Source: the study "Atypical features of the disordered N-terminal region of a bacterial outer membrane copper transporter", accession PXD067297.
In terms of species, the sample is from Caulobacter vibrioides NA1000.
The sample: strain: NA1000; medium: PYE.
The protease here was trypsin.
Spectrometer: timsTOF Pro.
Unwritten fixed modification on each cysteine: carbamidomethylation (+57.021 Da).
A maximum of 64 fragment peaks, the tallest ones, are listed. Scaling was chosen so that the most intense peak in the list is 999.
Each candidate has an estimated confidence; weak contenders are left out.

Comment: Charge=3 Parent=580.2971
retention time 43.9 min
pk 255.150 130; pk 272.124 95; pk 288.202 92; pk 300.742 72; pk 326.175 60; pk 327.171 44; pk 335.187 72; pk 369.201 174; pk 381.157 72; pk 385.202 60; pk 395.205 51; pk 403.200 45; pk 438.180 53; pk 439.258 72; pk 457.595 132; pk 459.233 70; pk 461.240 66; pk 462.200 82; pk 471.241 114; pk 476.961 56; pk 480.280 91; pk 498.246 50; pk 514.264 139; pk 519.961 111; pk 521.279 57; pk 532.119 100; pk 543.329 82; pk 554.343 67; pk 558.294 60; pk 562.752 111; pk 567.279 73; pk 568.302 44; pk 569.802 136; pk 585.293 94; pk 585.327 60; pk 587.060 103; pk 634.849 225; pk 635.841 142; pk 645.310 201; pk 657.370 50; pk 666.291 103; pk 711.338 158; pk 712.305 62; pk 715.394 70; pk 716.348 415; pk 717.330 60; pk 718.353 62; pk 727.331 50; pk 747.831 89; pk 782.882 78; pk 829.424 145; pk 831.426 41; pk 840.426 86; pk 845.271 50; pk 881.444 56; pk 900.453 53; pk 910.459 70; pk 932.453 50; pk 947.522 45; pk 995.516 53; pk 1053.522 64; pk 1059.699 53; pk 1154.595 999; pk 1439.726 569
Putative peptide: EAVGDLPVELAFEGHR (prob. 99%)
Modifications: none | Elemental formula: C77H119N21O25 | Theoretical neutral mass: 1737.8686 Da | Matched intensity: 44% | Backbone bonds with an ion: 8 of 15 | Protein's organism: Caulobacter vibrioides | Neutral mass: 1737.869 Da
Interpreted peaks:
  1154.60 y10
  1439.73 y13
  716.35 y6
  645.31 y5
  369.20 y3
  829.42 y7
  272.12 int VGD
  585.29 b6
  782.88 b15^2
  567.28 b6-18
  439.26 int LPVE
  910.46 b9
  461.24 int ELAF
  498.25 y4